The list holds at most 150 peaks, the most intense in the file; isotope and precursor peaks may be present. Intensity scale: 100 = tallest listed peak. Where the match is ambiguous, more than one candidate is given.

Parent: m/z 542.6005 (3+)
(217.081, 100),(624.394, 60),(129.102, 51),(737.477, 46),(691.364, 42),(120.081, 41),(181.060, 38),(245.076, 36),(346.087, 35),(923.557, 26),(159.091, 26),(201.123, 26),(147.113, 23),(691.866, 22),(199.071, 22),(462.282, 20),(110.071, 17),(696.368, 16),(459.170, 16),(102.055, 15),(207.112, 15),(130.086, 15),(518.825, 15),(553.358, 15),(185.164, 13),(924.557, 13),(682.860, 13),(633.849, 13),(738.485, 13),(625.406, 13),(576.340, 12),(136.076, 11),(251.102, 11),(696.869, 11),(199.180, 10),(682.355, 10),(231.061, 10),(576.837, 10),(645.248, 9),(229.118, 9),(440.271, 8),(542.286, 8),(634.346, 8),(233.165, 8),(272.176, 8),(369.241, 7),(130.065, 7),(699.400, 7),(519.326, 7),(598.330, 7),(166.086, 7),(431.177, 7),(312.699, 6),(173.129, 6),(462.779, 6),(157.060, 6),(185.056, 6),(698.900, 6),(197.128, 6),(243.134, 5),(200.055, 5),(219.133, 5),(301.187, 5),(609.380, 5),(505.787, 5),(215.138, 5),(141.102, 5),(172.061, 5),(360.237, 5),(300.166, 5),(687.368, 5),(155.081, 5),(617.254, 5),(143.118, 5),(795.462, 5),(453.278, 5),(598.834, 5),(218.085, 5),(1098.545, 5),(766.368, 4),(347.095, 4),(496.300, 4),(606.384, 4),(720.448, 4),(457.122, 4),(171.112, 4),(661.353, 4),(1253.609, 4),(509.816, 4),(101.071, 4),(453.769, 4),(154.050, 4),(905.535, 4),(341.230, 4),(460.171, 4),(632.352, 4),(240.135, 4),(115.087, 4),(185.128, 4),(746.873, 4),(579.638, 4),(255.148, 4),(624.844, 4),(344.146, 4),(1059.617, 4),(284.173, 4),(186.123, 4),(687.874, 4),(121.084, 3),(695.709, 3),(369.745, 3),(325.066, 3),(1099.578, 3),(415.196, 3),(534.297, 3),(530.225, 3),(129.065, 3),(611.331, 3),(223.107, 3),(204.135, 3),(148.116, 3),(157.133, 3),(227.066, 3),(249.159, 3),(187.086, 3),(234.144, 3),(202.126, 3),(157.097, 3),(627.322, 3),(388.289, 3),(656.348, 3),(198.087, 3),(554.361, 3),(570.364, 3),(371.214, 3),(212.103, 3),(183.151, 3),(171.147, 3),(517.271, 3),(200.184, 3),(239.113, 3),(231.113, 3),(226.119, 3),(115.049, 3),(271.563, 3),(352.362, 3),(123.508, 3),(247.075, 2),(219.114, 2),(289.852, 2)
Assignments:
102.055  E immonium
110.071  H immonium
129.102  y1-H2O
130.086  y1-NH3
147.113  y1
148.116  y1 isotope
157.133  int(IA-CO)
159.091  W immonium
185.128  int(IA)
201.123  int(DL-CO)
202.126  int(DL-CO) isotope
217.081  a2
218.085  a2 isotope
227.066  b2-H2O
229.118  int(DL)
231.061  int(DD)
245.076  b2
284.173  y2
312.699  y5^2
341.230  int(ALR)
344.146  int(DDL)
346.087  int(DDD)
369.241  y6^2
369.745  y6^2 isotope
415.196  int(DLW)
440.271  y3
453.769  y7-NH3^2
457.122  b4-H2O
459.170  int(DDDL)
460.171  int(DDDL) isotope
462.282  y7^2
462.779  y7^2 isotope
518.825  y8^2
519.326  y8^2 isotope
530.225  int(DDLW)
553.358  y4
554.361  y4 isotope
576.340  y9^2
576.837  y9^2 isotope
624.394  y5
624.844  y10-H2O^2
633.849  y10^2
634.346  y10^2 isotope
682.355  y11-H2O^2
682.860  y11-H2O^2 isotope
691.364  y11^2
691.866  y11^2 isotope
720.448  y6-NH3
737.477  y6
738.485  y6 isotope
746.873  y12-H2O^2
923.557  y7
924.557  y7 isotope
Best hit: DEDDDLWIALRHK [0.99]
Molecular formula: C71H108N20O24
Calculated mass: 1624.7845 Da
Bonds covered: 11 of 12
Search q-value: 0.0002
From protein: Syntaxin-binding protein 1 (STXBP1, P61764)
Position in protein: 282-294
Precursor neutral mass: 1624.780 Da
Peptide ends: one end was not made by the enzyme

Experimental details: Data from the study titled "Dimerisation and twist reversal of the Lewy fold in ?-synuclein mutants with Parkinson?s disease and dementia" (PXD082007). The material is from Homo sapiens. Experimental condition: material: brain; extract: sarkosyl-insoluble fraction; method: label-free LC-MS/MS, Q Exactive Plus. The digesting enzyme was trypsin. Fragmentation method: HCD.